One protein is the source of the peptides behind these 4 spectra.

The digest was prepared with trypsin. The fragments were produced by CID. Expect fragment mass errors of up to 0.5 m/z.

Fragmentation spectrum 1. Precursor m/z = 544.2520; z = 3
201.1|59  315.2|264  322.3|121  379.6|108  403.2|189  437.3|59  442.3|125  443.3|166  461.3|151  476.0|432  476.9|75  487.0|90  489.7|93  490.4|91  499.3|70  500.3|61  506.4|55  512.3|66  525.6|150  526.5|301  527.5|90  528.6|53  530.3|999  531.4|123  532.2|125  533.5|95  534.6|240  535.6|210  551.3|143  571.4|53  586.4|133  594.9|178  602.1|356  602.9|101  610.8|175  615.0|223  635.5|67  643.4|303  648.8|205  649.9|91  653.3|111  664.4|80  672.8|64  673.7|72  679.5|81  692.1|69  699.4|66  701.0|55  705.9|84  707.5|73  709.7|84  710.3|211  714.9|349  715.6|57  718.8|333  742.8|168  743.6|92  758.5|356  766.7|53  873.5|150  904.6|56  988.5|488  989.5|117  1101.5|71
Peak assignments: 315.2 [y(3) +PAK], 443.3 [y(4) +Q], 530.3 [y(5) +S], 643.4 [y(6) +I], 322.3 [y(6)^2], 758.5 [y(7) +D], 379.6 [y(7)^2], 461.3 [y(8)^2 +Y], 489.7 [y(9)^2 +G], 571.4 [y(10)^2 +Y], 615.0 [y(11)^2 +S], 679.5 [y(12)^2 +E], 714.9 [y(13)^2 +A], 403.2 [b(4)], 653.3 [b(6) +SY], 710.3 [b(7) +G], 873.5 [b(8) +Y], 437.3 [b(8)^2], 988.5 [b(9) +D], 1101.5 [b(10) +I], 551.3 [b(10)^2], 594.9 [b(11)^2 +S], 707.5 [b(13)^2 +QP], 742.8 [b(14)^2 +A], 512.3 [y(5)-H2O], 705.9 [y(13)-H2O^2], 531.4 [y(5)+i], 989.5 [b(9)+i]
Possible peptides:
1. AMAESYGYDISQPAK (confidence 99%)

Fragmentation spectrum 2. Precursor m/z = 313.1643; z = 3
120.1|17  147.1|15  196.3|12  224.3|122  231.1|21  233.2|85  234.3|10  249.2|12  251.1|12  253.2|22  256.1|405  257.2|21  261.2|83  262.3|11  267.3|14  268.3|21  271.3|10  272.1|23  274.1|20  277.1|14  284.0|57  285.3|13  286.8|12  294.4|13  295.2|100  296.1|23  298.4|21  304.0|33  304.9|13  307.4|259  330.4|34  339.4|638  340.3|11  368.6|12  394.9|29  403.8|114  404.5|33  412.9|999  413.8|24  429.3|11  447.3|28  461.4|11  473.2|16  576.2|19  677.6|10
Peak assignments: 447.3 [y(3) +YHK], 224.3 [y(3)^2], 339.4 [y(5)^2 +TE], 412.9 [y(6)^2 +F], 261.2 [b(2) +IF], 403.8 [y(6)-H2O^2], 233.2 [a(2)], 307.4 [p-H2O^3]
Possible peptides:
1. IFTEYHK (confidence 99%)

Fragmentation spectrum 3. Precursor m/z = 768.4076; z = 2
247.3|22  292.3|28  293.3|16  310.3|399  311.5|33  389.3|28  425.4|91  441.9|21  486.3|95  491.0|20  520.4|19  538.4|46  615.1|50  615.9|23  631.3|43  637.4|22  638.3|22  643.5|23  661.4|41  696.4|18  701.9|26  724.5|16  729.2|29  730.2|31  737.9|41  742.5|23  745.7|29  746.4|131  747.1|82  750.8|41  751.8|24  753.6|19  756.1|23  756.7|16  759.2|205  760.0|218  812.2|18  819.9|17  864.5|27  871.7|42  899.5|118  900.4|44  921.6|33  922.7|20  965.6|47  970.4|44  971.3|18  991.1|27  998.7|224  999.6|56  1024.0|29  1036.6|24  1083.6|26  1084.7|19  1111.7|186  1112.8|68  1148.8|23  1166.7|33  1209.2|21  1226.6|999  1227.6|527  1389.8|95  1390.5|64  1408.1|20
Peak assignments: 310.3 [y(2) +YK], 425.4 [y(3) +D], 538.4 [y(4) +I], 637.4 [y(5) +V], 921.6 [y(8) +NGL], 661.4 [y(11)^2 +RDE], 486.3 [b(4)], 899.5 [b(8)], 998.7 [b(9) +V], 1111.7 [b(10) +I], 1226.6 [b(11) +D], 1389.8 [b(12) +Y], 292.3 [y(2)-H2O], 1083.6 [a(10)], 759.2 [p-H2O^2], 900.4 [b(8)+i], 922.7 [y(8)+i], 999.6 [b(9)+i], 1112.8 [b(10)+i], 1227.6 [b(11)+i]
Possible peptides:
1. TIRDENGLVIDYK (confidence 99%)

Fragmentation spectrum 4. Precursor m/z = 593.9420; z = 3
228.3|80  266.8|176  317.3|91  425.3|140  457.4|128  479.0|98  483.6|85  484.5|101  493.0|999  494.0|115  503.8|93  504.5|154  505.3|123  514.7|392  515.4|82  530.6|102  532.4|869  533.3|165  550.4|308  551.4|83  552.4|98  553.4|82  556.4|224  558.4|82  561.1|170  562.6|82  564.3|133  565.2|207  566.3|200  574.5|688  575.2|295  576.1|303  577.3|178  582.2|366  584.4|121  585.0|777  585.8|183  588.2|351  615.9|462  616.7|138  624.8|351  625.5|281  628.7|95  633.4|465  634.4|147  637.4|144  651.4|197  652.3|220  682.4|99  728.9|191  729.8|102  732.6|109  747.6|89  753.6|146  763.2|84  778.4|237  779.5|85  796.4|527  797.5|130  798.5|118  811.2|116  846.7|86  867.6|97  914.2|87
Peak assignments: 532.4 [y(4)], 633.4 [y(5) +T], 796.4 [y(6) +Y], 867.6 [y(7) +A], 552.4 [b(5)], 651.4 [b(6) +V], 457.4 [b(8)^2 +FD], 493.0 [b(9)^2 +A], 574.5 [b(10)^2 +Y], 624.8 [b(11)^2 +T], 778.4 [y(6)-H2O], 615.9 [b(11)-H2O^2], 588.2 [p-H2O^3], 533.3 [y(4)+i], 634.4 [y(5)+i], 779.5 [y(6)-H2O+i], 797.5 [y(6)+i]
Possible peptides:
1. THNQAVFDAYTPEMR (confidence 99%)

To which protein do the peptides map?
Formate acetyltransferase (SAMN02745229_02783, A0A1M5ZWD1, Butyrivibrio fibrisolvens).

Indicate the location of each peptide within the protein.
IFTEYHK (143-149), THNQAVFDAYTPEMR (150-164), AMAESYGYDISQPAK (238-252), TIRDENGLVIDYK (554-566).

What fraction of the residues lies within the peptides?
A total of 50 of 764 residues (7%).